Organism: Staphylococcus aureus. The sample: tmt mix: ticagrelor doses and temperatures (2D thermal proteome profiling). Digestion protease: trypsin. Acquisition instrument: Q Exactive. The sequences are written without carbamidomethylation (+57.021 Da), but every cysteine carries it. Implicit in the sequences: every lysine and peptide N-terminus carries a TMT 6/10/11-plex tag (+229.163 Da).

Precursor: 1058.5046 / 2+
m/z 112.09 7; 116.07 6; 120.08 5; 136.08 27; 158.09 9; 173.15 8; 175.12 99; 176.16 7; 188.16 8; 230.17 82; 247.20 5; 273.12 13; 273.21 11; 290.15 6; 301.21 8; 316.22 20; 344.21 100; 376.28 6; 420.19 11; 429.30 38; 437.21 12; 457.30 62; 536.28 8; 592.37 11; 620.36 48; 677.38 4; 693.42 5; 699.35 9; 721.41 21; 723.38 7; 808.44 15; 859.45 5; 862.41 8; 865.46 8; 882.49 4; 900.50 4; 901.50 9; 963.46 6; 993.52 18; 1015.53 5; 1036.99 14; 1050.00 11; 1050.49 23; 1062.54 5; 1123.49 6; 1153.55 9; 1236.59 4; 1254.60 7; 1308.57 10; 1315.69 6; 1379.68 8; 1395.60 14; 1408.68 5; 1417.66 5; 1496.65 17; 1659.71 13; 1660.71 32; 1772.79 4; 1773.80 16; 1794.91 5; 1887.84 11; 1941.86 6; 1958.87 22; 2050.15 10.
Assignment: NLYTSGQCTYYVFDR - high, 99%
Chemical formula: C92[13C]4H139N22[15N]O29S
Error: +0.6 ppm
Matched intensity: 76%
Cleavages seen: 14 of 14
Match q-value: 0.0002
Assigned peaks:
112.09  immonium R-NH3
120.08  immonium F
136.08  immonium Y
158.09  y1-NH3
175.12  y1
230.17  intact tag
273.12  y2-NH3
290.15  y2
316.22  a1
344.21  b1
420.19  y3-NH3
429.30  a2
437.21  y3
457.30  b2
536.28  y4
592.37  a3
620.36  b3
693.42  a4
699.35  y5
721.41  b4
808.44  b5
862.41  y6
865.46  b6
963.46  y7
993.52  b7
1050.00  prec-NH3 2+
1050.49  prec-NH3 2+ iso1
1123.49  y8
1153.55  b8
1236.59  b9-H2O
1254.60  b9
1308.57  y10
1395.60  y11
1417.66  b10
1496.65  y12
1659.71  y13
1772.79  y14